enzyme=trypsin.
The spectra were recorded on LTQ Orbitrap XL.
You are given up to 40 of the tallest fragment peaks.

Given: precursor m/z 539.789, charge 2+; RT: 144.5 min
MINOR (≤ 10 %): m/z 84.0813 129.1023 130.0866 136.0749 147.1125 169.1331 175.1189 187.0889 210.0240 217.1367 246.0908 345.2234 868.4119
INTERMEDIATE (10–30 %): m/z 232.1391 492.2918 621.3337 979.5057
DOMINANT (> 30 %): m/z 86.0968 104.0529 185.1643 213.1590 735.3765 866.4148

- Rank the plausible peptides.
  VLMNEFIGR
Match confidence: confident, 99%

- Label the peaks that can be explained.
  immonium L/I = 86.0968, immonium M = 104.0529, y1 = 175.1189, a2 = 185.1643, b2 = 213.1590, y2 = 232.1391, int(MN) = 246.0908, y3 = 345.2234, y4 = 492.2918, y5 = 621.3337, y6 = 735.3765, y7 = 866.4148, y8 = 979.5057

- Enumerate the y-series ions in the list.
  y1, y2, y3, y4, y5, y6, y7 and y8.

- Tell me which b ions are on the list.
  b2.

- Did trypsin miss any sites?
  Missed sites: 0.